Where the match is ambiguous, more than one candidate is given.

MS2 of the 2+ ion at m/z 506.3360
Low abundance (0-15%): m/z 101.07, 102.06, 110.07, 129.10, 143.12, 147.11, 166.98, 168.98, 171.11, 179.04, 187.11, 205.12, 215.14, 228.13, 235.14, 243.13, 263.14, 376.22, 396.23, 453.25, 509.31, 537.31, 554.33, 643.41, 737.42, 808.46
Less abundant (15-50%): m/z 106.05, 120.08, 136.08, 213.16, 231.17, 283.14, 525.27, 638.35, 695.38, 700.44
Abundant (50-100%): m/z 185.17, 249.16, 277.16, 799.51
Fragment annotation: 147.11 -> y1 +K, 643.41 -> y6, 700.44 -> y7 +G, 799.51 -> y8 +V, 213.16 -> b2 +LV, 129.10 -> y1-H2O, 185.17 -> a2, 228.13 -> GGI internal
Peptide call: LVVGGINLVK
Est. probability: 90%
Other contenders: -
Chemical formula: C47H86N12O12; Precursor mass error: +8.5 ppm; Share of listed intensity explained: 32%; Cleavages seen: 4 of 9; Precursor neutral mass: 1010.657 Da; Stretches of unproven order: L1-V2, G5-V9

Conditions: The protein sample was treated with trypsin for digestion. Fragmentation: HCD; instrument: Q Exactive.